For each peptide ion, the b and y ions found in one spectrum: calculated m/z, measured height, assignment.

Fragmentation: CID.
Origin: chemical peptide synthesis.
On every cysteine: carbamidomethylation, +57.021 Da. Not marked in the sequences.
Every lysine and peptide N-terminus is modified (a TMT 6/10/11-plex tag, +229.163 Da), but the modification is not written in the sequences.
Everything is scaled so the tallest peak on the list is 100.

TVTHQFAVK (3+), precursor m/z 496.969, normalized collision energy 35
331.218[1] b1
334.700[17] b4++
347.228[2] y4++
376.276[46] y1
398.729[100] b5++
411.258[6] y5++
430.286[4] b2
472.264[47] b6++
475.344[55] y2
479.787[8] y6++
507.782[31] b7++
530.311[2] y7++
531.334[14] b3
546.381[56] y3
557.316[18] b8++
579.845[2] y8++
668.393[46] b4
693.450[56] y4
796.451[1] b5
821.508[4] y5

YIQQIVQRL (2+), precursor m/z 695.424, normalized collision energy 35
288.203[4] y2
393.234[51] b1
416.262[9] y3
442.769[1] y7++
499.311[1] y8++
506.318[39] b2
515.330[19] y4
628.414[17] y5
629.877[100] b8++
634.376[29] b3
756.473[21] y6
762.435[52] b4
875.519[62] b5
884.531[56] y7
974.587[51] b6
997.615[64] y8
1102.646[19] b7

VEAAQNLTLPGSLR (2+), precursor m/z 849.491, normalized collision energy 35
288.203[1] y2
329.239[21] b1
372.224[2] y7++
375.235[2] y3
428.766[1] y8++
432.257[2] y4
458.281[42] b2
529.309[100] y5
549.817[1] y10++
600.355[29] b4
620.854[1] y12++
642.393[19] y6
728.414[23] b5
743.441[28] y7
842.457[8] b6
856.525[9] y8
955.541[30] b7
970.568[26] y9
1056.589[35] b8
1098.627[22] y10
1169.673[60] b9
1240.701[39] y12
1323.747[3] b11
1369.743[41] y13
1523.863[6] b13

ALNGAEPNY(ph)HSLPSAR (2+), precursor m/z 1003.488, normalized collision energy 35
301.207[8] b1
414.291[9] b2
430.241[41] y4
528.334[18] b3
543.325[9] y5
562.748[1] y9++
585.356[13] b4
611.274[3] y10++
630.357[16] y6
656.393[30] b5
688.814[4] b10++
711.314[2] y12++
732.330[2] b11++
739.825[6] y13++
767.416[19] y7
785.435[96] b6
788.872[3] b12++
796.846[3] y14++
837.398[2] b13++
853.388[4] y15++
880.914[3] b14++
882.488[4] b7
916.432[3] b15++
996.531[2] b8
1010.445[3] y8
1124.488[8] y9
1221.541[100] y10
1239.561[10] b9
1350.584[7] y11
1376.620[8] b10
1421.621[7] y12
1463.652[1] b11
1478.642[29] y13
1576.736[20] b12
1592.685[12] y14
1673.789[1] b13
1705.769[7] y15
1831.858[5] b15

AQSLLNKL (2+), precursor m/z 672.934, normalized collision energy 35
301.207[29] b1
358.747[2] y4++
415.289[2] y5++
429.266[37] b2
458.805[3] y6++
489.360[24] y2
516.298[26] b3
522.834[5] y7++
603.403[43] y3
607.387[100] b7++
629.382[60] b4
716.487[45] y4
742.466[32] b5
829.571[24] y5
856.509[20] b6
916.603[41] y6
1044.661[35] y7

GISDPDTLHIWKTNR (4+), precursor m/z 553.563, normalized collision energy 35
374.237[3] y4++
395.235[25] y7+++
432.929[3] y8+++
467.277[53] y5++
504.954[6] y10+++
523.819[38] y6++
583.306[12] b9++
592.349[50] y7++
602.335[100] b4
604.658[12] y13+++
639.848[6] b10++
648.891[9] y8++
679.711[3] b14+++
699.387[16] b5
756.928[6] y10++
805.454[3] y11++
814.414[9] b6
1028.546[3] b8